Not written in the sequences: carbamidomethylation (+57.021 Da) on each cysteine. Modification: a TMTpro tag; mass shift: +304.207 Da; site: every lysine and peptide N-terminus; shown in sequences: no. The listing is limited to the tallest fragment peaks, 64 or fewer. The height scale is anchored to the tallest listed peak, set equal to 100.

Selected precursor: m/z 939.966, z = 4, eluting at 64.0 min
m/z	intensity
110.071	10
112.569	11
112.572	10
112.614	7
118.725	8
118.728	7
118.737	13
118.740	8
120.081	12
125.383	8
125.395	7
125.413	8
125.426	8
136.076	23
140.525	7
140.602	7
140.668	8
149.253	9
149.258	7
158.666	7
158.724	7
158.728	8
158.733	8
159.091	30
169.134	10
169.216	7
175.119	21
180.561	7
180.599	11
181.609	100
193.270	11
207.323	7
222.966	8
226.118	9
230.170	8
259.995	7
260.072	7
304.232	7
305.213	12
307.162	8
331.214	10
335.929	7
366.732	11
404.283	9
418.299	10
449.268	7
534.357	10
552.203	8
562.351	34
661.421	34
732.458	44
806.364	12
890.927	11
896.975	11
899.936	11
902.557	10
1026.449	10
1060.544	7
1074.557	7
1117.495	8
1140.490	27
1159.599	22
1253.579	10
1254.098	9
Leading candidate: GSLVALGFSDGQEARPEEIGWLNGYNETTGER (prob. 90%)
PTMs: only the fixed ones | Molecular formula: C157[13C]7H251N43[15N]2O56 | Share of listed intensity explained: 41% | Cleavages seen: 13 of 31 | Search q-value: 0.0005 | Protein match: Phosphatidylinositol 3-kinase regulatory subunit alpha (PIK3R1, P27986) | Protein positions: 35-66 | Observed mass: 3755.835 Da | Order not shown by the fragments: G1-S2, L6-G7, F8-R15, P16-E18, I19-G20, G24-Y25, N26-E31
Peaks accounted for:
175.119,y_1
806.364,y_7
1026.449,y_9
1140.490,y_10
1253.579,y_11
449.268,b_2
562.351,b_3
661.421,b_4
732.458,b_5
902.557,b_7
896.975,b_15^2
1074.557,b_18^2
1159.599,b_20^2
534.357,a_3
120.081,Imm-F
136.076,Imm-Y
159.091,Imm-W
305.213,intact tag

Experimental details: The material is from Homo sapiens. Recorded for this sample: material: Merkel cell carcinoma cells. The enzyme used for digestion was trypsin. Peptides were fragmented with HCD and the spectra were recorded on Orbitrap Eclipse.